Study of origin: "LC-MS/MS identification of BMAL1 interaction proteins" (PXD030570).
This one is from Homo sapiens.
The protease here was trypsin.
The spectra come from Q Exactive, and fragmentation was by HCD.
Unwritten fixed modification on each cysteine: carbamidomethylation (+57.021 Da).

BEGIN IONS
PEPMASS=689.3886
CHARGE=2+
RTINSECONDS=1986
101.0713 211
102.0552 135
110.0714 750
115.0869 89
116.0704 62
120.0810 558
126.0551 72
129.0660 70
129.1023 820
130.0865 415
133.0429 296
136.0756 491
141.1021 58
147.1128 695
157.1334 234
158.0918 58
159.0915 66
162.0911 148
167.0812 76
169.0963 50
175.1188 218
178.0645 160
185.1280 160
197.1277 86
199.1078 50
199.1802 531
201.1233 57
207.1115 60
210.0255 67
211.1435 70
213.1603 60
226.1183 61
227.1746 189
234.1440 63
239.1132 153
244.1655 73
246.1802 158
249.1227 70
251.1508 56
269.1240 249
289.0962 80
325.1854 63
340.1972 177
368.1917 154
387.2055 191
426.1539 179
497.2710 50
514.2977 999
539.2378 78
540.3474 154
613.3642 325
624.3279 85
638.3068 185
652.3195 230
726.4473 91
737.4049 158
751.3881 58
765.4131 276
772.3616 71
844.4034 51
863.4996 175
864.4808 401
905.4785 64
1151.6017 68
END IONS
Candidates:
- LICQHIVPGNVK (high, 99%)
Mods: only the fixed ones
Theoretical neutral mass: 1376.7598 Da
Peaks accounted for: 101.0713: imm(Q) | 110.0714: imm(H) | 129.1023: y1-H2O | 130.0865: y1-NH3 | 133.0429: imm(C(cam)) | 147.1128: y1 | 197.1277: internal VP | 199.1802: a2 | 213.1603: internal IV | 227.1746: b2 | 246.1802: y2 | 251.1508: internal HI | 269.1240: internal PGN | 289.0962: internal CQ | 368.1917: internal VPGN | 387.2055: b3 | 426.1539: internal CQH | 497.2710: y5-NH3 | 514.2977: y5 | 539.2378: internal ICQH | 613.3642: y6 | 624.3279: y11-NH3 2+ | 652.3195: b5 | 726.4473: y7 | 765.4131: b6 | 863.4996: y8 | 864.4808: b7 | 1151.6017: y10